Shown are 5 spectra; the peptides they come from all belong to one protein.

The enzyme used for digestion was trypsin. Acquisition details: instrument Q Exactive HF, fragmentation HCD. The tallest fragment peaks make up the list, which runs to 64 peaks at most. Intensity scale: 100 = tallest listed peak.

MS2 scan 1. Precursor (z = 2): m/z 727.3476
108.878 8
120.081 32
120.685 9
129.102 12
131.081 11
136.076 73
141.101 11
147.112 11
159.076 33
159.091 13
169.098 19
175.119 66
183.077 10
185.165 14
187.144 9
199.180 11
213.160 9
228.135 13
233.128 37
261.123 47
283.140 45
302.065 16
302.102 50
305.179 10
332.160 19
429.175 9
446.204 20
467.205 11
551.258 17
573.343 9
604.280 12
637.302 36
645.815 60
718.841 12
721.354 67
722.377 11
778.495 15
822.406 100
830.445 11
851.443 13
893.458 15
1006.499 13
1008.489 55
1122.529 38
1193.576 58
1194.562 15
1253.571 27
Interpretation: YPANWTGLNFDR
How sure: confident, 99%
Ion assignments:
108.878 8 unknown
120.081 32 immonium F
120.685 9 unknown
129.102 12 unknown
131.081 11 int TG-CO
136.076 73 immonium Y
141.101 11 int PA-CO
147.112 11 unknown
159.076 33 int TG
159.091 13 immonium W
169.098 19 int PA
175.119 66 y1
183.077 10 unknown
185.165 14 unknown
187.144 9 unknown
199.180 11 unknown
213.160 9 unknown
228.135 13 int LN
233.128 37 a2
261.123 47 b2
283.140 45 int PAN
302.065 16 unknown
302.102 50 unknown
305.179 10 unknown
332.160 19 b3
429.175 9 b4-NH3
446.204 20 b4
467.205 11 unknown
551.258 17 y4
573.343 9 unknown
604.280 12 unknown
637.302 36 y11-NH3++
645.815 60 y11++
718.841 12 prec-NH3++
721.354 67 y6
722.377 11 unknown
778.495 15 unknown
822.406 100 y7
830.445 11 unknown
851.443 13 unknown
893.458 15 unknown
1006.499 13 unknown
1008.489 55 y8
1122.529 38 y9
1193.576 58 y10
1194.562 15 unknown
1253.571 27 unknown

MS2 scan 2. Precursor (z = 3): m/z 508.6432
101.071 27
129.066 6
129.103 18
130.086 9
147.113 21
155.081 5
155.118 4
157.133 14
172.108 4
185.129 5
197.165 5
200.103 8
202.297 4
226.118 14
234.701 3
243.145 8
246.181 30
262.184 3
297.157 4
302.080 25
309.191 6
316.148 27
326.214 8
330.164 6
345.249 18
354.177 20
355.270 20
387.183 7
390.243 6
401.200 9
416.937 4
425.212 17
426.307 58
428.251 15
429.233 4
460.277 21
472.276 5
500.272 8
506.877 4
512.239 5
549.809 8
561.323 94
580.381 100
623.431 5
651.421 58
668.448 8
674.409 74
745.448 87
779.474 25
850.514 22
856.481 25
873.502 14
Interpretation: KLLAPGAQAITDVVK
How sure: confident, 99%
Ion assignments:
101.071 27 immonium Q
129.066 6 int GA
129.103 18 y1-H2O
130.086 9 y1-NH3
147.113 21 y1
155.081 5 int PG
155.118 4 unknown
157.133 14 int LA-CO
172.108 4 int AQ-CO
185.129 5 int LA
197.165 5 unknown
200.103 8 int AQ
202.297 4 unknown
226.118 14 int APG
234.701 3 unknown
243.145 8 unknown
246.181 30 y2
262.184 3 b5++
297.157 4 int APGA
302.080 25 unknown
309.191 6 unknown
316.148 27 int TDV
326.214 8 b7++
330.164 6 int ITD
345.249 18 y3
354.177 20 int PGAQ
355.270 20 b3
387.183 7 unknown
390.243 6 b8++
401.200 9 int AITD
416.937 4 unknown
425.212 17 int PGAQA
426.307 58 b4
428.251 15 y8-H2O++
429.233 4 int ITDV
460.277 21 y4
472.276 5 unknown
500.272 8 unknown
506.877 4 unknown
512.239 5 unknown
549.809 8 y11++
561.323 94 y5
580.381 100 b6
623.431 5 unknown
651.421 58 b7
668.448 8 unknown
674.409 74 y6
745.448 87 y7
779.474 25 b8
850.514 22 b9
856.481 25 y8-NH3
873.502 14 y8

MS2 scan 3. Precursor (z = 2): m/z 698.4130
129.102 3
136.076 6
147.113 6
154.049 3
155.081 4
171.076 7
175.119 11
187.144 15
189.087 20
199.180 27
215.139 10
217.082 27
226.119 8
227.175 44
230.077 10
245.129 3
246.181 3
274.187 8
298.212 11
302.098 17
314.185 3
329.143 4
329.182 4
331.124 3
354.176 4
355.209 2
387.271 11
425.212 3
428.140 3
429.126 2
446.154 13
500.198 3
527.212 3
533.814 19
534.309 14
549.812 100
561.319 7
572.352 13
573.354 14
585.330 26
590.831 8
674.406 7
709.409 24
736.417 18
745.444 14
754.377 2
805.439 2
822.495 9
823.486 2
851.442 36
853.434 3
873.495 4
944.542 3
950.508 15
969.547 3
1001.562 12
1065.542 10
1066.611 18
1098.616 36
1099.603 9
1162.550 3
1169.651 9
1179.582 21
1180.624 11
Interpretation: LLAPGAQAITDVVK
How sure: confident, 99%
Ion assignments:
129.102 3 y1-H2O
136.076 6 unknown
147.113 6 y1
154.049 3 unknown
155.081 4 int PG
171.076 7 unknown
175.119 11 unknown
187.144 15 unknown
189.087 20 int TD-CO
199.180 27 a2
215.139 10 unknown
217.082 27 int TD
226.119 8 int APG
227.175 44 b2
230.077 10 unknown
245.129 3 unknown
246.181 3 y2
274.187 8 unknown
298.212 11 b3
302.098 17 unknown
314.185 3 unknown
329.143 4 unknown
329.182 4 unknown
331.124 3 unknown
354.176 4 int PGAQ
355.209 2 unknown
387.271 11 unknown
425.212 3 int PGAQA
428.140 3 unknown
429.126 2 unknown
446.154 13 unknown
500.198 3 unknown
527.212 3 unknown
533.814 19 unknown
534.309 14 unknown
549.812 100 y11++
561.319 7 y5
572.352 13 unknown
573.354 14 unknown
585.330 26 y12++
590.831 8 unknown
674.406 7 y6
709.409 24 unknown
736.417 18 unknown
745.444 14 y7
754.377 2 unknown
805.439 2 unknown
822.495 9 unknown
823.486 2 unknown
851.442 36 unknown
853.434 3 unknown
873.495 4 y8
944.542 3 y9
950.508 15 unknown
969.547 3 unknown
1001.562 12 y10
1065.542 10 unknown
1066.611 18 unknown
1098.616 36 y11
1099.603 9 unknown
1162.550 3 unknown
1169.651 9 y12
1179.582 21 unknown
1180.624 11 unknown
Another precursor seems to contribute: TLNPFIHGGLLGR (2+), giving y1 175.119, b2 215.139, b3 329.182, y6 572.352, y7 709.409, y8 822.495, y10 1066.611

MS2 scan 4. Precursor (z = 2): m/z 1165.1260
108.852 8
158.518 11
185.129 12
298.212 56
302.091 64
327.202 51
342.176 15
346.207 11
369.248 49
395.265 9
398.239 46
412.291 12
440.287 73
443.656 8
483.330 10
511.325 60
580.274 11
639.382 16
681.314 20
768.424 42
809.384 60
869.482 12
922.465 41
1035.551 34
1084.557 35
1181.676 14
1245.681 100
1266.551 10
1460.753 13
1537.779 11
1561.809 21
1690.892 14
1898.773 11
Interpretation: AILAAAQETNTPILIQTSM(+15.99)GAAK
How sure: confident, 99%
Ion assignments:
108.852 8 unknown
158.518 11 unknown
185.129 12 b2
298.212 56 b3
302.091 64 unknown
327.202 51 int LAAA
342.176 15 int AAAQ
346.207 11 y4
369.248 49 b4
395.265 9 unknown
398.239 46 unknown
412.291 12 a5
440.287 73 b5
443.656 8 unknown
483.330 10 a6
511.325 60 b6
580.274 11 y6
639.382 16 b7
681.314 20 y7
768.424 42 b8
809.384 60 y8
869.482 12 b9
922.465 41 y9
1035.551 34 y10
1084.557 35 b11
1181.676 14 unknown
1245.681 100 y12
1266.551 10 unknown
1460.753 13 y14
1537.779 11 unknown
1561.809 21 y15
1690.892 14 y16
1898.773 11 unknown

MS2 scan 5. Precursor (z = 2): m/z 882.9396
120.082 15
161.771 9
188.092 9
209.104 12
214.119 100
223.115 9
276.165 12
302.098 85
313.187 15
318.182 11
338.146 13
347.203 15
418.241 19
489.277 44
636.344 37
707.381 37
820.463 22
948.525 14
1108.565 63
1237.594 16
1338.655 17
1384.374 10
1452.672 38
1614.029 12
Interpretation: VNVNTEC(+57.02)QLAFAAATR
How sure: confident, 99%
Ion assignments:
120.082 15 immonium F
161.771 9 unknown
188.092 9 unknown
209.104 12 unknown
214.119 100 b2
223.115 9 unknown
276.165 12 y2
302.098 85 unknown
313.187 15 b3
318.182 11 unknown
338.146 13 unknown
347.203 15 y3
418.241 19 y4
489.277 44 y5
636.344 37 y6
707.381 37 y7
820.463 22 y8
948.525 14 y9
1108.565 63 y10
1237.594 16 y11
1338.655 17 y12
1384.374 10 unknown
1452.672 38 y13
1614.029 12 unknown

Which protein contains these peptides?
Fructose-1,6-bisphosphate aldolase, class II (BSQ49_08535, A0A3Q8CKL4, Liquorilactobacillus hordei).

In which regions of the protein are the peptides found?
AILAAAQETNTPILIQTSMGAAK (33-55), YPANWTGLNFDR (181-192), VNVNTECQLAFAAATR (228-243), KLLAPGAQAITDVVK (261-275), LLAPGAQAITDVVK (262-275).

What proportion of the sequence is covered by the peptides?
66 of 287 residues; coverage 23%.